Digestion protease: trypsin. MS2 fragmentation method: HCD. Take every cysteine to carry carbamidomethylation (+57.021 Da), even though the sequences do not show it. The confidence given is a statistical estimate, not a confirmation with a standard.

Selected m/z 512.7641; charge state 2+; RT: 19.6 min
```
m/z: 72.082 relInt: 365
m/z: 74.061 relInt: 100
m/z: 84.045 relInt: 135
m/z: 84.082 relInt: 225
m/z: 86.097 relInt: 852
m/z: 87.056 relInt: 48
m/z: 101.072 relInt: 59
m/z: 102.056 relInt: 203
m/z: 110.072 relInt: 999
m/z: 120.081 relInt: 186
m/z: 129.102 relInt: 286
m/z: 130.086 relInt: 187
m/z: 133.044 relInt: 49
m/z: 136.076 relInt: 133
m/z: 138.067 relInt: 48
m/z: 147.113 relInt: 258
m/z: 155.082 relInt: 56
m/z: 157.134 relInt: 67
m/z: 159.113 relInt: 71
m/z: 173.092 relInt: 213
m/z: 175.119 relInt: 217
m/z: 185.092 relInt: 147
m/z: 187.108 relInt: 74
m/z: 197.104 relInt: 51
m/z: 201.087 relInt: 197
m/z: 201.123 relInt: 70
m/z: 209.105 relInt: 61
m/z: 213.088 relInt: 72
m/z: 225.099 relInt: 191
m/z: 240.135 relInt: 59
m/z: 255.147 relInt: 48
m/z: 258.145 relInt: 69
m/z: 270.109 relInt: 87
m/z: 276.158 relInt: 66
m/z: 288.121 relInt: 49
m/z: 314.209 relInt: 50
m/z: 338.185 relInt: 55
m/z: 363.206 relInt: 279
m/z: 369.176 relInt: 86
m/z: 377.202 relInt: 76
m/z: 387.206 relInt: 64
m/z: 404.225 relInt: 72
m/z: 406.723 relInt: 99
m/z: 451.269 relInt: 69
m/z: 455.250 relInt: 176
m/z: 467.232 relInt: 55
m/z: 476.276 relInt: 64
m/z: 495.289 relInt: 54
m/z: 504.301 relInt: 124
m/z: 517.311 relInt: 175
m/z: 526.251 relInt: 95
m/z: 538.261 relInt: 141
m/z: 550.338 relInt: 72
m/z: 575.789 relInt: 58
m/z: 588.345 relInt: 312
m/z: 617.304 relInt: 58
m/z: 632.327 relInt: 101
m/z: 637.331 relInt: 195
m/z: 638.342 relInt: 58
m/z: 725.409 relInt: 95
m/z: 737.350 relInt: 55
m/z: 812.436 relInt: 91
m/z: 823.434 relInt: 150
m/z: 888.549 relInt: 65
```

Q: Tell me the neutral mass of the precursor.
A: Applying (m/z − 1.00728) × 2 yields 1023.514 Da.

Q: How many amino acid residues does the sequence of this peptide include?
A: A total of 10 residues.

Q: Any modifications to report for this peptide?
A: No, there is none to report.

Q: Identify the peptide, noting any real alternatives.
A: DPSHAITGAR - almost certain

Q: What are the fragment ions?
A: 110.07 (immonium H); 86.10 (immonium L/I); 588.35 (y6); 363.21 (y7++); 175.12 (y1); 225.10 (internal SH); 455.25 (y9++); 517.31 (y5); 185.09 (a2); 74.06 (immonium T); 406.72 (y8++); 725.41 (y7); 812.44 (y8); 213.09 (b2); 404.23 (y4); 209.11 (internal HA); 197.10 (internal SH-CO)

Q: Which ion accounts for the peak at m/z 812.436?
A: What appears at m/z 812.436 is y8, namely the last 8 residues (SHAITGAR), charge 1+.

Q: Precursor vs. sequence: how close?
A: Using the theoretical m/z of 512.7622, one obtains an error of +3.8 ppm.

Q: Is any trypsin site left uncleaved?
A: None.

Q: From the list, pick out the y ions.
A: y1, y4, y5, y6, y7, y8 and y9.